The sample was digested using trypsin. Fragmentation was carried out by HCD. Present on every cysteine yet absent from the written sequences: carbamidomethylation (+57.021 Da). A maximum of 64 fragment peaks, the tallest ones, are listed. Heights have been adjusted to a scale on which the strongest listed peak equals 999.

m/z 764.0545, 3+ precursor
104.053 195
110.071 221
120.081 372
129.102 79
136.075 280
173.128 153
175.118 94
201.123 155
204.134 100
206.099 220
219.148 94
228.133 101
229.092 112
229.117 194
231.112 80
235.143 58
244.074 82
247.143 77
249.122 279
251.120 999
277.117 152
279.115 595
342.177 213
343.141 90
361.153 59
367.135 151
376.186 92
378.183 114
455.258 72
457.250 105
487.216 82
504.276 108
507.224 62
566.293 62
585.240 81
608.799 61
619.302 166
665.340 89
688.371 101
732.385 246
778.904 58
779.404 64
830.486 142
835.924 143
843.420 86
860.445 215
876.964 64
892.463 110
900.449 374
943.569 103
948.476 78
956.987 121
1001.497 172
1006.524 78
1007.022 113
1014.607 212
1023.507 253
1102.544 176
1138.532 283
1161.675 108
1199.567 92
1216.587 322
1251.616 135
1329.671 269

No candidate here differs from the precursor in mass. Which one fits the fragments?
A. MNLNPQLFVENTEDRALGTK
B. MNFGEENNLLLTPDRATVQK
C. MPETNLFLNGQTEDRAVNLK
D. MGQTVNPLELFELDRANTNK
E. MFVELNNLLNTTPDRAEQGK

The answer is E, MFVELNNLLNTTPDRAEQGK.

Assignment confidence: very strong, 99%
Peak annotations:
204.134 → y2
688.371 → y6
900.449 → y8
1001.497 → y9
1102.544 → y10
1216.587 → y11
608.799 → y11²⁺
1329.671 → y12
665.340 → y12²⁺
778.904 → y14²⁺
835.924 → y15²⁺
892.463 → y16²⁺
956.987 → y17²⁺
1006.524 → y18²⁺
279.115 → b2
378.183 → b3
507.224 → b4
129.102 → y1-H2O
1199.567 → y11-NH3
948.476 → y17-NH3²⁺
251.120 → a2
201.123 → internal VE-CO
219.148 → internal FV-CO
228.133 → internal LN
229.092 → internal NN
229.117 → internal VE
247.143 → internal FV
342.177 → internal LNN
376.186 → internal FVE
455.258 → internal LNNL
104.053 → M immonium
120.081 → F immonium
779.404 → y14²⁺ M+1
1007.022 → y18²⁺ M+1